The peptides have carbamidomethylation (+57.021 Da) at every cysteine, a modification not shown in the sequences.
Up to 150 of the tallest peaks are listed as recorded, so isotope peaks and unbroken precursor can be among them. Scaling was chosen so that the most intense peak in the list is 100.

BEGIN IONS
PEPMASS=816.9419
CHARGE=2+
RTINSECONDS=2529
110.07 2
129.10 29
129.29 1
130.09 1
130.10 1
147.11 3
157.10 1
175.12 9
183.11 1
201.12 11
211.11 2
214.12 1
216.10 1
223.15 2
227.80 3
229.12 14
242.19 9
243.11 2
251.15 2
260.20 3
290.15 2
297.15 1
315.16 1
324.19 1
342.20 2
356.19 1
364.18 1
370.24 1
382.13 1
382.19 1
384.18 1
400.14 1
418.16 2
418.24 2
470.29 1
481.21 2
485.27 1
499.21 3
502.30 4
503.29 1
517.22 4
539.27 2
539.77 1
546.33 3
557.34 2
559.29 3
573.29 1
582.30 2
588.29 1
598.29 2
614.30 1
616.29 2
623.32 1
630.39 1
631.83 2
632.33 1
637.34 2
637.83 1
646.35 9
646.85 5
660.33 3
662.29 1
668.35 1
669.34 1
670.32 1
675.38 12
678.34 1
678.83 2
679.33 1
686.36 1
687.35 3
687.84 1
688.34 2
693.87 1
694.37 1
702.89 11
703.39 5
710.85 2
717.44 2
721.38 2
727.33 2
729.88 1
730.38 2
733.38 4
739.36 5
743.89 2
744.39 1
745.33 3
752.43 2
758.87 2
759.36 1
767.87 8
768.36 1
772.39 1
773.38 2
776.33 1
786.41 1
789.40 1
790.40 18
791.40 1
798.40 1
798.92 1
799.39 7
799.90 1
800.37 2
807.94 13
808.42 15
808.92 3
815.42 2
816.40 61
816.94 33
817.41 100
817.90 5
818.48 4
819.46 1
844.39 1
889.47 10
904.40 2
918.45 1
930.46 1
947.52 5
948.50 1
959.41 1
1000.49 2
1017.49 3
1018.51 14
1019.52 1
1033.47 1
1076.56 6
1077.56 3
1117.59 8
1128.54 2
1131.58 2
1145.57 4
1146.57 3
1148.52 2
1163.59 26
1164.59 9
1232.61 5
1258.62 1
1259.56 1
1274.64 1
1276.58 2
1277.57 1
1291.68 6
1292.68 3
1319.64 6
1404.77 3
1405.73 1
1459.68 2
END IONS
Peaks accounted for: 129.10: y1-H2O; 130.09: y1-NH3; 130.10: y1-H2O M+1; 147.11: y1; 201.12: a2; 211.11: b2-H2O; 229.12: b2; 242.19: y2-H2O; 243.11: NQ internal; 260.20: y2; 324.19: b3-H2O; 342.20: b3; 470.29: b4; 485.27: y4-NH3; 502.30: y4; 557.34: b5; 573.29: y10-H2O 2+; 582.30: y10 2+; 623.32: b11 2+; 630.39: y5; 637.34: y11-H2O 2+; 637.83: y11-NH3 2+; 646.35: y11 2+; 646.85: y11 2+ M+1; 668.35: b6-H2O; 669.34: b6-NH3; 678.34: b12-H2O 2+; 678.83: b12-NH3 2+; 687.35: b12 2+; 693.87: y12-H2O 2+; 694.37: y12-H2O 2+ M+1; 702.89: y12 2+; 703.39: y12 2+ M+1; 743.89: b13 2+; 752.43: y13 2+; 798.40: b7-NH3; 807.94: precursor-H2O 2+; 808.42: precursor-NH3 2+; 808.92: precursor-NH3 2+ M+1; 816.94: precursor 2+; 947.52: y8; 1076.56: y9; 1077.56: y9 M+1; 1131.58: b10; 1145.57: y10-H2O; 1146.57: y10-H2O M+1; 1163.59: y10; 1164.59: y10 M+1; 1274.64: y11-NH3; 1291.68: y11; 1292.68: y11 M+1; 1404.77: y12
Best candidate: EVLKSEETSKNQIK
Match confidence: 0.99
Mods: none; Chemical formula: C69H121N19O26; Calculated monoisotopic mass: 1631.8730 Da; Precursor error: -2.3 ppm; Cleavages seen: 11 of 13; From protein: Ubiquitin-conjugating enzyme E2 K (Ube2k, P61087); Observed mass: 1631.869 Da

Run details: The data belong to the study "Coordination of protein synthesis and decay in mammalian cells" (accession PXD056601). Sample: Mus musculus. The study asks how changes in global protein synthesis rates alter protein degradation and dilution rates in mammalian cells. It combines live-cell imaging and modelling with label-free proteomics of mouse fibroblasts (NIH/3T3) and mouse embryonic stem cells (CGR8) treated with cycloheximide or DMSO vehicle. Digestion enzyme: trypsin. Instrument: Orbitrap Exploris 480 (fragmentation by HCD).